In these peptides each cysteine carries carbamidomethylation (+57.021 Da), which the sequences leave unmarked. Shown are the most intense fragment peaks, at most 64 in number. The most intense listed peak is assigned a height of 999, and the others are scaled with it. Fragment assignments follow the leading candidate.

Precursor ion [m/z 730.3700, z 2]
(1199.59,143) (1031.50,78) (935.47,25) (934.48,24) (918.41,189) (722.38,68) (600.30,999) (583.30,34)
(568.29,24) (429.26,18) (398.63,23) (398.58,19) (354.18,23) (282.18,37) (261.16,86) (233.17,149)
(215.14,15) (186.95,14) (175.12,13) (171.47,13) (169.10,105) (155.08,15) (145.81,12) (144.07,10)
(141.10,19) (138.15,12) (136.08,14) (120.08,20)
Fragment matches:
F immonium 120.08
Y immonium 136.08
int PA-CO 141.10
int PA 169.10
y1 175.12
a2 233.17
b2 261.16
int LPA 282.18
b4 429.26
y11-CH4SO^2+ 568.29
y5 583.30
y11^2+ 600.30
y8 918.41
y9 1031.50
y11 1199.59
Call: FLPAISTM(+15.99)ASSYR
Estimated probability: 0.90
Alternatives: none close
Modifications: oxidation on M8; Error: +5.3 ppm; Explained intensity: 88%; Bond coverage: 5 of 12; Protein's organism: Homo sapiens; Neutral mass: 1458.725 Da

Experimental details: The sample comes from Homo sapiens. Ion dissociation was performed by HCD.